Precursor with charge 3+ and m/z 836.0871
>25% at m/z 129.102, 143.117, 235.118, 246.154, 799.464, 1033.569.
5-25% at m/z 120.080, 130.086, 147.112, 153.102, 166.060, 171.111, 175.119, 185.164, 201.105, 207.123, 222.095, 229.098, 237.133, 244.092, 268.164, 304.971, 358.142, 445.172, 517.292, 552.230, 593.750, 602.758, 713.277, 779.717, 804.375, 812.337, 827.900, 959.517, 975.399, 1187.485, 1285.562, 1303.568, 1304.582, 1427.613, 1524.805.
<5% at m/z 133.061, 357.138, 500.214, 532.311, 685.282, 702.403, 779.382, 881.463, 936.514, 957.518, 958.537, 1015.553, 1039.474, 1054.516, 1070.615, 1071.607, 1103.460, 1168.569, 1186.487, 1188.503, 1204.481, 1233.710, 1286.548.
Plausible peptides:
1. GIPMESMHVYQTVPHPGIQGSLK (99%)
Molecular formula: C111H176N30O32S2
Calculated mass: 2505.2508 Da
Precursor error: -4.5 ppm
Share of listed intensity explained: 61%
Bonds covered: 11 of 22
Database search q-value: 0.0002
Taxon: Mus musculus
Neutral mass: 2505.239 Da
Peak assignments:
y8: 799.464
y10: 1033.569
a2: 143.117
internal PH: 235.118
y1-H2O: 129.102
internal PM-CO: 201.105
y1: 147.112
internal PM: 229.098
internal PME: 358.142
internal PH-CO: 207.123
b2-H2O: 153.102
y1-NH3: 130.086
y10++: 517.292
y14: 1524.805
b2: 171.111
internal HV: 237.133
internal PMES: 445.172
b3: 268.164
y9: 936.514
y21+++: 779.382
y12: 1233.710
y7: 702.403
y21++: 1168.569
y19++: 1054.516
y10-H2O: 1015.553
y5: 532.311

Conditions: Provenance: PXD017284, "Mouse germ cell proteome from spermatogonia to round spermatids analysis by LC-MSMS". Organism of origin: Mus musculus. Conditions of this sample: material: male germ cells; fraction: fraction 4. Proteolytic enzyme: trypsin. Note that the data were acquired on Q Exactive HF with HCD fragmentation.